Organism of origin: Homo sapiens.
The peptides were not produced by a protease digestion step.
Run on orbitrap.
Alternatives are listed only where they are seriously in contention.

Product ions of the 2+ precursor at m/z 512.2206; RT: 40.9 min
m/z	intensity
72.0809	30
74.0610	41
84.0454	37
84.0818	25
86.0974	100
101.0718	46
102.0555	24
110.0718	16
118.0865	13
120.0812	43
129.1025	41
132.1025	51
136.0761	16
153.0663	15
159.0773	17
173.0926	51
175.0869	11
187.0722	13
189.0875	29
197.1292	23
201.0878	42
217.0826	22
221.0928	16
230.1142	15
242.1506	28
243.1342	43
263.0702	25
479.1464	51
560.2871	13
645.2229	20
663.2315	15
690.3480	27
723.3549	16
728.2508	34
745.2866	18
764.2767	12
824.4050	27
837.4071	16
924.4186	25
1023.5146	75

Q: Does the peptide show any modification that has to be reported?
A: Affirmative: oxidation on M3.

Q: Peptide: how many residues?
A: 9 residues.

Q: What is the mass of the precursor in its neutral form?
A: Take the m/z, subtract 1.00728, multiply what remains by 2, and you get 1022.427 Da.

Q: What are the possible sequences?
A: SEM[Oxidation]DPSTQI [0.99]

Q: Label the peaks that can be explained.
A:
* 74.0610 = imm(T)
* 84.0454 = imm(E-H2O)
* 86.0974 = imm(L/I)
* 101.0718 = imm(Q)
* 102.0555 = imm(E)
* 132.1025 = y1
* 189.0875 = a2
* 217.0826 = b2
* 242.1506 = y2-H2O
* 243.1342 = y2-NH3
* 479.1464 = b4
* 645.2229 = b6-H2O
* 663.2315 = b6
* 764.2767 = b7

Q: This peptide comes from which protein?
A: TBC1 domain family member 31 (TBC1D31, Q96DN5), residues 1015 to 1023.

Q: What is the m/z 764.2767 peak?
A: The ion b7 gives the peak at m/z 764.2767; it corresponds to the first 7 residues (SEMDPST), charge 1+.

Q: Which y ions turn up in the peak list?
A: y1.